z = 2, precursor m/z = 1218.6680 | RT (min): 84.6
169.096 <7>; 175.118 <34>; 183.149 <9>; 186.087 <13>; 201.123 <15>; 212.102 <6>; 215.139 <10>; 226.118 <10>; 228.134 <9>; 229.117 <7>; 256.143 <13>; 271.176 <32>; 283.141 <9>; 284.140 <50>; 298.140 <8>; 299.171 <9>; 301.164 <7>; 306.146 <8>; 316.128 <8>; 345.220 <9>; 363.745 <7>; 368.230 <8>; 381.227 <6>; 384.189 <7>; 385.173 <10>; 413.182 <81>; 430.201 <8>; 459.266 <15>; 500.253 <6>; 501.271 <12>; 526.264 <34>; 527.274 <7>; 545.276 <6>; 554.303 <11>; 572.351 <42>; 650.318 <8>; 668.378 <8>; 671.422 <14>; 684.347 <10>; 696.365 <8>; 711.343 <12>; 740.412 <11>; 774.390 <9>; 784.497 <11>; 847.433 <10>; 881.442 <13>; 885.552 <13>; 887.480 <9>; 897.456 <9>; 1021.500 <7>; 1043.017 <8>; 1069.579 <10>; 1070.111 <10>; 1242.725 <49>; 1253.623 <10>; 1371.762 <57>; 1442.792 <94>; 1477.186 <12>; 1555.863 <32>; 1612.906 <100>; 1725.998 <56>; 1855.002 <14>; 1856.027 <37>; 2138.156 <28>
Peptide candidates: {"GAGLPWELGLAETQQTLVLNGLR": "99%"}
PTMs: none
Theoretical neutral mass: 2435.3173 Da
Mass error: +1.7 ppm
Share of listed intensity explained: 72%
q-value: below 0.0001
Source protein: glutamate synthase (ferredoxin) (GltX, B7GAZ5)
Protein positions: 1148-1170
Organism: Phaeodactylum tricornutum
Precursor neutral mass: 2435.321 Da
Order taken from the database: G1-G3, P5-W6, T13-Q15, G21-L22
Fragment ions: {"y1": 175.118, "y3": 345.220, "y4": 459.266, "y5": 572.351, "y6": 671.422, "y7": 784.497, "y8": 885.552, "y11": 1242.725, "y12": 1371.762, "y13": 1442.792, "y14": 1555.863, "y15": 1612.906, "y16": 1725.998, "y17": 1855.002, "y19": 2138.156, "y19(2+)": 1069.579, "b3": 186.087, "b4": 299.171, "b7": 711.343, "b9": 881.442, "y2-17": 271.176, "internal TL": 215.139, "internal LN": 228.134, "internal PW-28": 256.143, "internal PW": 284.140, "internal WE": 316.128, "internal PWE": 413.182, "internal LPWE": 526.264, "internal PWELGL": 696.365}

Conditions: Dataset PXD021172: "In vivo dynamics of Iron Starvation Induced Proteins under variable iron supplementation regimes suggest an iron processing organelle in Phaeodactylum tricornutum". Taxonomy: Phaeodactylum tricornutum. Sample conditions: material: cells. The enzyme used for digestion was trypsin. Run on Q Exactive Plus.